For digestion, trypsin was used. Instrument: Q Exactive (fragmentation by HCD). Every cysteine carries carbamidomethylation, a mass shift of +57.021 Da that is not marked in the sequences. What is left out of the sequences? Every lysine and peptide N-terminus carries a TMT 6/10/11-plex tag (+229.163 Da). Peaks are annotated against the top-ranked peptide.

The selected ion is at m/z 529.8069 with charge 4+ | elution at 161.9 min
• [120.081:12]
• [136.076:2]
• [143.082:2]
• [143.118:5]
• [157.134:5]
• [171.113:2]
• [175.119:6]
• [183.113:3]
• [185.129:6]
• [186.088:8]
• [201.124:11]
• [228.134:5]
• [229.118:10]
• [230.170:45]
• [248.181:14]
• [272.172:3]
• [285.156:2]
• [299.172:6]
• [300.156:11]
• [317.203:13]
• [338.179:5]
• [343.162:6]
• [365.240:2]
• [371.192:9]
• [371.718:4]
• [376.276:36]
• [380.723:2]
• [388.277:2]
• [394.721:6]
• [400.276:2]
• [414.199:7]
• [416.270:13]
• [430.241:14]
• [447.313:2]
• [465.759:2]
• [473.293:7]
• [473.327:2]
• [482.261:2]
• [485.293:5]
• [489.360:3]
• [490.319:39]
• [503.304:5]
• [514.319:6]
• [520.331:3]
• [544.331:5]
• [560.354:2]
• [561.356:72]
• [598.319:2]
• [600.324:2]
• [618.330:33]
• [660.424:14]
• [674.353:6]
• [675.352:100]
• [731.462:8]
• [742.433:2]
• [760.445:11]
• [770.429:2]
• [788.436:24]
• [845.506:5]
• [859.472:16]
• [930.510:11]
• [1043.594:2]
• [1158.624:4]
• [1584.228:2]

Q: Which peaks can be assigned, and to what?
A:
675.352 → b5
561.356 → y3
230.170 → intact tag
490.319 → y2
376.276 → y1
618.330 → b4
788.436 → b6
859.472 → b7
660.424 → y4
317.203 → b1
416.270 → b2
930.510 → b8
201.124 → internal LD-CO
760.445 → a6
300.156 → internal ALD
229.118 → internal LD
371.192 → internal AALD
731.462 → y5
186.088 → internal NA
473.293 → y2-NH3
414.199 → internal DLNA
185.129 → internal IA
343.162 → internal DLN
299.172 → internal LNA
845.506 → y6
157.134 → internal IA-CO
228.134 → internal LN
544.331 → y3-NH3
503.304 → b3
143.118 → internal GI-CO
485.293 → b3-H2O
1158.624 → b10
388.277 → a2
770.429 → b6-H2O
600.324 → b4-H2O
171.113 → internal GI
143.082 → internal AA
285.156 → internal NAV
1043.594 → b9

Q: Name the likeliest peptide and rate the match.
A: SVSDGIAALDLNAVANK [99%]

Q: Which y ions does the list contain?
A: y1, y2, y3, y4, y5 and y6.

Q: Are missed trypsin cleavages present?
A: No site was missed.

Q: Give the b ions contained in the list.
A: b1, b2, b3, b4, b5, b6, b7, b8, b9 and b10.

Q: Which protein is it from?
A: Apolipoprotein B-100 (APOB, P04114), residues 3830 to 3846.